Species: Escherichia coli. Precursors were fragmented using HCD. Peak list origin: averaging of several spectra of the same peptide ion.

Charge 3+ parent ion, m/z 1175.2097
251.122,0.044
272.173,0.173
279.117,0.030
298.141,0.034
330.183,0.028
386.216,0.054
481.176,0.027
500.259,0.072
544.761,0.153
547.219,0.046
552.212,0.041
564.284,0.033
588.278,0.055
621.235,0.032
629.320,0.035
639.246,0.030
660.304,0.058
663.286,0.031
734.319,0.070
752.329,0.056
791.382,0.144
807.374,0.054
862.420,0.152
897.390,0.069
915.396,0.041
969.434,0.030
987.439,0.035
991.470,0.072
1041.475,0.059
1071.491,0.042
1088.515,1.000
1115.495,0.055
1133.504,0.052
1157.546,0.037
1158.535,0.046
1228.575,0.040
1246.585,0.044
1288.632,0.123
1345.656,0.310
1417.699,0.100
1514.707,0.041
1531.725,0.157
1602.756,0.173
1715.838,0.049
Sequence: FMSDASIYAFLSM(ox)EQAIADAGLSPEAYQNNPR
Estimated confidence: 0.99
Mods: oxidation on M13; Molecular formula: C154H231N39O52S2; Calculated monoisotopic mass: 3522.6072 Da; Intensity explained: 86%; Protein match: 3-oxoacyl-[acyl-carrier-protein] synthase 1 (fabB, P0A953); Position in protein: 67-98; Protein's organism: Escherichia coli; Residues the ladder does not order: F1-M2, S3-D4, A9-F10, S12-A16, D19-A20, Y27-Q28, P31-R32
Ion assignments:
y2	272.173
y3	386.216
y4	500.259
y6	791.382
y7	862.420
y8	991.470
y9	1088.515
y9^2	544.761
y10^2	588.278
y11	1288.632
y12	1345.656
y14	1531.725
y15	1602.756
y16	1715.838
b2	279.117
b4	481.176
b5	552.212
b6	639.246
b7	752.329
b8	915.396
b10	1133.504
b11	1246.585
y9-NH3	1071.491
y10-H2O	1157.546
b6-H2O	621.235
b7-H2O	734.319
b8-H2O	897.390
b10-H2O	1115.495
b11-H2O	1228.575
a2	251.122
internal-PEA	298.141
y10-H2O iso1	1158.535